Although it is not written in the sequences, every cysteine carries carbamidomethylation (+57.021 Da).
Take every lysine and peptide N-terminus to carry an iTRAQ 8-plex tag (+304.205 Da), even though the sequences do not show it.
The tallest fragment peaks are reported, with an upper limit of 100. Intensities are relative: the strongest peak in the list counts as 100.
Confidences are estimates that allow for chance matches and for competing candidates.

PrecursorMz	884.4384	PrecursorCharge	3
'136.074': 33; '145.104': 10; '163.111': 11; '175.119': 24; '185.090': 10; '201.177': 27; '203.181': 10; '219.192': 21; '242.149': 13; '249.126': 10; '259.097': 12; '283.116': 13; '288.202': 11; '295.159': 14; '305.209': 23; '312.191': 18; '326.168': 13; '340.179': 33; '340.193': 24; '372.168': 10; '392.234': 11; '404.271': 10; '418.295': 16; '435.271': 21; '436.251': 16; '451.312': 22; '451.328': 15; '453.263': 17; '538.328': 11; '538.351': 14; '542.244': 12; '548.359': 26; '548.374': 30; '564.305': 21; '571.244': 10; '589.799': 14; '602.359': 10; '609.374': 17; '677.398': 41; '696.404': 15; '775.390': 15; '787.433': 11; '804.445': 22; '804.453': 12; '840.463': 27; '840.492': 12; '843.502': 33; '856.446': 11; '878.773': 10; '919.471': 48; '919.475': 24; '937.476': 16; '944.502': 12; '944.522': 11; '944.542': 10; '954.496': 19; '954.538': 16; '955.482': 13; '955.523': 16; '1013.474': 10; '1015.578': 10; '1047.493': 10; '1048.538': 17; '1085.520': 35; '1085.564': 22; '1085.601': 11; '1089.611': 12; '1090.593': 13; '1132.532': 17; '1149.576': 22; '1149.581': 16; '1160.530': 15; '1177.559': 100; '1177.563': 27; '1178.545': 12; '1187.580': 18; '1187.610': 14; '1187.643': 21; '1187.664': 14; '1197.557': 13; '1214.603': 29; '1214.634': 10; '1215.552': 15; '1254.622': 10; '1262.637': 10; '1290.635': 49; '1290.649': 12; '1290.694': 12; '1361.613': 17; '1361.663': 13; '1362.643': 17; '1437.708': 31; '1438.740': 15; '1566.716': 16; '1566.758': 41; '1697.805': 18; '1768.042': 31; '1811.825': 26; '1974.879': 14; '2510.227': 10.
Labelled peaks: 1566.758 -> b(10); 677.398 -> y(5); 136.074 -> imm. Y; 1437.708 -> b(9); 1214.603 -> y(9); 1177.563 -> b(7); 840.463 -> y(6); 1811.825 -> b(12); 919.475 -> b(5); 175.119 -> y(1); 1085.564 -> y(8); 1149.576 -> a(7); 564.305 -> y(4); 435.271 -> y(3); 954.496 -> y(7); 1697.805 -> b(11); 1048.538 -> b(6); 418.295 -> b(1); 937.476 -> y(7)-NH3; 1160.530 -> b(7)-NH3; 1974.879 -> b(13); 1361.663 -> y(10); 1197.557 -> y(9)-NH3; 1290.649 -> b(8); 804.453 -> b(4); 288.202 -> y(2); 787.433 -> b(4)-NH3; 878.773 -> prec-NH3^3+
Candidates:
* LRDDDEELFEMNYIEFIR - 99%
Modifications: only the fixed ones
Formula: C111[13C]7H179N28[15N]O38S
Precursor mass error: +1.6 ppm
Cleavages seen: 15 of 17
Measured neutral mass: 2650.293 Da

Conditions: The sample was taken from Arachis hypogaea. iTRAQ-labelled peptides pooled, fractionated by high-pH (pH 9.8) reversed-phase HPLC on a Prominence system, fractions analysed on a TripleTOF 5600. Experimental condition: run type: fraction series; material: shell; extract: high-pH reversed-phase peptide fraction; itraq channels: mixed treatment conditions. Proteins were proteolysed with trypsin. Spectrometer: TripleTOF 5600.